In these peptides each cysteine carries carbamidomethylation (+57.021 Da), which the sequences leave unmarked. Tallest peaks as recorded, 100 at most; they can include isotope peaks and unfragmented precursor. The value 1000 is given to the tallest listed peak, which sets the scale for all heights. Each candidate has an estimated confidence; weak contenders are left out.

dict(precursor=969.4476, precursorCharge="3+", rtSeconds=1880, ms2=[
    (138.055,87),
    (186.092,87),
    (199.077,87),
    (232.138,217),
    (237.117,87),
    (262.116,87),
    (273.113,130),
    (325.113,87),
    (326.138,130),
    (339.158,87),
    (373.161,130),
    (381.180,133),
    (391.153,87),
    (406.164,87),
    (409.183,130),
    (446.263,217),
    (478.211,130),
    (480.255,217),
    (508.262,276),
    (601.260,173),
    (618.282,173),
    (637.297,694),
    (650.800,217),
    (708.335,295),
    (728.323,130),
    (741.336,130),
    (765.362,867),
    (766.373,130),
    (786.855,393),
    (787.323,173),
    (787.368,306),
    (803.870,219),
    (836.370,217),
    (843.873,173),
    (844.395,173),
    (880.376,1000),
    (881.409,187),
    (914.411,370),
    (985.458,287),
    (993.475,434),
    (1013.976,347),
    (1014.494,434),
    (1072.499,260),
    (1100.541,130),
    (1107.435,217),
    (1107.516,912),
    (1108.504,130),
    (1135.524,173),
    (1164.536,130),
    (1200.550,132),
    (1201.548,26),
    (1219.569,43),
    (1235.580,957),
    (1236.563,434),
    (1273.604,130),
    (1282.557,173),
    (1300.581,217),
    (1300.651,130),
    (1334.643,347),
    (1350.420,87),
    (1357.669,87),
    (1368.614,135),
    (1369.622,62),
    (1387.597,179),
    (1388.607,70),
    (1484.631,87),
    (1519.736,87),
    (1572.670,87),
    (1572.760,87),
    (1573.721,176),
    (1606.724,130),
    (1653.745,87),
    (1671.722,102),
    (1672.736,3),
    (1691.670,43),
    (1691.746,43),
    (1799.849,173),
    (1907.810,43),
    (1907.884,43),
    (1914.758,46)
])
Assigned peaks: 232.14 -> y2, 262.12 -> b3, 406.16 -> int. EFE, 409.18 -> b4, 508.26 -> b5, 618.28 -> y11^2, 637.30 -> y5, 708.34 -> y6, 765.36 -> y7, 803.87 -> y15^2, 844.40 -> y16-H2O^2, 880.38 -> y8, 914.41 -> b9, 985.46 -> b10, 993.48 -> y9, 1072.50 -> b11, 1107.52 -> y10, 1235.58 -> y11, 1282.56 -> b13-H2O, 1300.58 -> b13, 1334.64 -> y12, 1387.60 -> b14, 1388.61 -> b14 isotope, 1484.63 -> b15-NH3, 1519.74 -> y14, 1572.67 -> b16, 1606.72 -> y15, 1653.75 -> b17-H2O, 1799.85 -> b18
Top hit: GFGFVTM[+15.9949]SAASEVSNAVQNLDGAEFEGR - high, 99%
Monoisotopic mass: 2905.3189 Da | Error: +0.7 ppm | Neutral mass: 2905.321 Da

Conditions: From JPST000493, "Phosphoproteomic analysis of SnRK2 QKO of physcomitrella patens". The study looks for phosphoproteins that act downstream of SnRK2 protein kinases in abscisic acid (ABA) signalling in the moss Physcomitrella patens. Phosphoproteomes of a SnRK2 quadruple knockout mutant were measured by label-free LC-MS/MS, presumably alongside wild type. Recorded for this sample: organism: Physcomitrella patens. Digestion was done with trypsin. Data acquired on TripleTOF 5600.